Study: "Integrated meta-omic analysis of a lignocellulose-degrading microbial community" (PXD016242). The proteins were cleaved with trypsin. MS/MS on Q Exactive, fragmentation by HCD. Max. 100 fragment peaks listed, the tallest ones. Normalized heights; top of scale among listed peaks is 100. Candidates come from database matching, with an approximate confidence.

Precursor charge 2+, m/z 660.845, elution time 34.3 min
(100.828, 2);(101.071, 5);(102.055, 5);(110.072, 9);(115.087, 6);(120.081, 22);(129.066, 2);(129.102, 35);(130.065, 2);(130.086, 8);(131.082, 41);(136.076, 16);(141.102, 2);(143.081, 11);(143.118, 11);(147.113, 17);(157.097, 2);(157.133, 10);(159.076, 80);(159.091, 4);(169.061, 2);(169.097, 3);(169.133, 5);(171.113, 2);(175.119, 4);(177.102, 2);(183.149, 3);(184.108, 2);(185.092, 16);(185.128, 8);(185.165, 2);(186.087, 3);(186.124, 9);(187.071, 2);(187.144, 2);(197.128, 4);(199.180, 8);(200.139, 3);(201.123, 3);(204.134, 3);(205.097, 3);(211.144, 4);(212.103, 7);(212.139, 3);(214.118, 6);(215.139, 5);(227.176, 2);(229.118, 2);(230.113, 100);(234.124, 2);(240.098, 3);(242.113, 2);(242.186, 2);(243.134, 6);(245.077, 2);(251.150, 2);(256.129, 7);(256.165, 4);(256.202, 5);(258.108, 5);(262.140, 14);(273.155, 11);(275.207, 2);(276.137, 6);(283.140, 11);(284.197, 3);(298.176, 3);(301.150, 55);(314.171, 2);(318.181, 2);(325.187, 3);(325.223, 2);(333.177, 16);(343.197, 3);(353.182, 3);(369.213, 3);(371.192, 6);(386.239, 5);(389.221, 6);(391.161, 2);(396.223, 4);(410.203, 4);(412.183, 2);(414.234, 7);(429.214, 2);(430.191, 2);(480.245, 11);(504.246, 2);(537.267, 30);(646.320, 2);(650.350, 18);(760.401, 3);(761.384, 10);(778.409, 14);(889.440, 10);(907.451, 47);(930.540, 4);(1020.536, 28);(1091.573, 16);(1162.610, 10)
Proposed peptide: SAAAIEQLGFADK
Conf.: confident, 99%
PTMs: none; Chemical formula: C58H93N15O20; Calculated mass: 1319.6721 Da; Share of listed intensity explained: 81%; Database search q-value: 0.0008; Observed mass: 1319.675 Da; Specificity: one end was not made by the enzyme
Assignments:
  230.11 b3
  159.08 b2
  301.15 b4
  907.45 y8
  131.08 a2
  129.10 y1-H2O
  537.27 y5
  1020.54 y9
  120.08 imm(F)
  650.35 y6
  147.11 y1
  1091.57 y10
  333.18 y3
  778.41 y7
  262.14 y2
  273.16 a4
  143.12 int. LG-CO
  283.14 b4-H2O
  480.25 y4
  143.08 int. AA
  157.13 int. AI-CO
  1162.61 y11
  761.38 y7-NH3
  889.44 y8-H2O
  130.09 y1-NH3
  185.13 int. AI
  212.10 b3-H2O
  414.23 b5
  214.12 int. AAA
  371.19 int. IEQ
  115.09 int. AA-CO
  389.22 int. LGFA
  243.13 int. IE
  276.14 int. GFA
  102.06 imm(E)
  101.07 imm(Q)
  386.24 a5
  258.11 int. EQ
  215.14 int. IE-CO
  256.17 int. AAI
  396.22 b5-H2O
  760.40 y7-H2O
  240.10 int. EQ-H2O
  353.18 int. IEQ-H2O
  205.10 int. GF
  177.10 int. GF-CO
  318.18 int. LGF
  187.07 int. AD
  391.16 int. GFAD
  171.11 int. LG
  314.17 int. AIE